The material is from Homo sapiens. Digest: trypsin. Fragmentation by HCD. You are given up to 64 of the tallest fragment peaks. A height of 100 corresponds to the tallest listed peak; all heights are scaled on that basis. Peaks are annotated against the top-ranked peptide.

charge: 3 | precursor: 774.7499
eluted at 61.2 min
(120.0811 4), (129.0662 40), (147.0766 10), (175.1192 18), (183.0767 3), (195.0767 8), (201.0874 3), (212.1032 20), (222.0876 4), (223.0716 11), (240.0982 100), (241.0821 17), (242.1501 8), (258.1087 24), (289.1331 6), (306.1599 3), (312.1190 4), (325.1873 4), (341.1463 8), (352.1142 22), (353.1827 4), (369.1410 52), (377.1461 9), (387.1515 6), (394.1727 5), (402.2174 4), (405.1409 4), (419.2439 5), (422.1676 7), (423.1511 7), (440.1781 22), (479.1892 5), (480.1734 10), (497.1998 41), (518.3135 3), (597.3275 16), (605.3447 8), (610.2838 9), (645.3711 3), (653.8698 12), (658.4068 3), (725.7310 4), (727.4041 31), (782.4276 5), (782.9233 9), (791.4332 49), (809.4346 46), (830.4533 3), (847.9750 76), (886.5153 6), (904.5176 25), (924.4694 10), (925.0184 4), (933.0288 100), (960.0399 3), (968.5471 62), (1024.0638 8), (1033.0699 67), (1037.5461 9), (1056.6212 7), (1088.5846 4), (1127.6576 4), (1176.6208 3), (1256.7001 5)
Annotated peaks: y(1) +R at 175.1192, y(2) +M at 306.1599, y(3) +L at 419.2439, y(4) +V at 518.3135, y(5) +S at 605.3447, y(7) +GF at 809.4346, y(8) +D at 924.4694, y(9) +L at 1037.5461, y(10) 2+ +R at 597.3275, y(11) 2+ +L at 653.8698, y(12) 2+ +F at 727.4041, y(13) 2+ +Q at 791.4332, y(14) 2+ +L at 847.9750, y(15) 2+ +L at 904.5176, y(16) 2+ +G at 933.0288, y(17) 2+ +A at 968.5471, y(18) 2+ +E at 1033.0699, b(2) +EQ at 258.1087, b(3) +E at 387.1515, y(2)-NH3 at 289.1331, y(3)-NH3 at 402.2174, y(10)-NH3 at 1176.6208, y(13)-H2O 2+ at 782.4276, y(13)-NH3 2+ at 782.9233, y(17)-NH3 2+ at 960.0399, y(18)-H2O 2+ at 1024.0638, y(19)-NH3 2+ at 1088.5846, b(2)-H2O at 240.0982, b(2)-NH3 at 241.0821, b(3)-H2O at 369.1410, b(4)-H2O at 440.1781, b(5)-H2O at 497.1998, b(6)-H2O at 610.2838, int. AG at 129.0662, int. EA-H2O at 183.0767, int. EA at 201.0874, int. LQ at 242.1501, immonium F at 120.0811
Peptide candidates: {"EQEAGLLQFLRLDGFSVLMR": "confident"}
Chemical formula: C104H168N28O30S
Calculated mass: 2321.2202 Da
Bonds covered: 17 of 19
Protein match: Hsp70-binding protein 1 (HSPBP1, Q9NZL4)
Protein positions: 218-237
Protein's organism: Homo sapiens
Residues the ladder does not order: E1-Q2, G14-F15